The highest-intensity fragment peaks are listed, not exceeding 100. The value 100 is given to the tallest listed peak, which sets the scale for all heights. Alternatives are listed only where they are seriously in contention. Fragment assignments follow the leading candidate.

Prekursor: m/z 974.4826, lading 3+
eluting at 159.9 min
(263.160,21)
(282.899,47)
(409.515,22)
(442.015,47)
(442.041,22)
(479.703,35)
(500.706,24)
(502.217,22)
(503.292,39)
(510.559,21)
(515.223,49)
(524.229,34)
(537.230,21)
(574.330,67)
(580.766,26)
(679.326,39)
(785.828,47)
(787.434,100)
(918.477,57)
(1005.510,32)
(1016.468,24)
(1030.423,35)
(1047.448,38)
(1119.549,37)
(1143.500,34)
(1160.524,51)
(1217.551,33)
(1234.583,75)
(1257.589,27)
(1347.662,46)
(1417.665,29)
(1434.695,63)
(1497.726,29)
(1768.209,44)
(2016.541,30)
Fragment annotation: y8 (787.434) | y12 (1234.583) | y5 (574.330) | y14 (1434.695) | y9 (918.477) | b11 (1160.524) | b10-18^2+ (515.223) | y13 (1347.662) | b13-17^2+ (679.326) | y4 (503.292) | b10 (1047.448) | y11 (1119.549) | b10-17 (1030.423) | b9-18^2+ (479.703) | b10^2+ (524.229) | b11-17 (1143.500) | y12-17 (1217.551) | y10 (1005.510) | y14-17 (1417.665) | b11^2+ (580.766)
Match: C(+57.02)SRDELGASAILTISLDNSMGGVATQVR (probable, 90%)
Chemical formula: C119H205N37O44S2
Error: -4.2 ppm
Explained intensity: 67%
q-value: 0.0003
Source protein: Scinderin like a (scinla, A0A671V506)
Precursor neutral mass: 2920.426 Da
Residues the ladder does not order: C1-A10, L12-I14, G21-V23, T25-R28

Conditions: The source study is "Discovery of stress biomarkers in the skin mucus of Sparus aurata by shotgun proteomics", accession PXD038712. The biological source of the sample is Sparus aurata. Recorded for this sample: material: skin mucus; treatment: repeated net-handling. Digestion enzyme: trypsin. Instrument used: Q Exactive.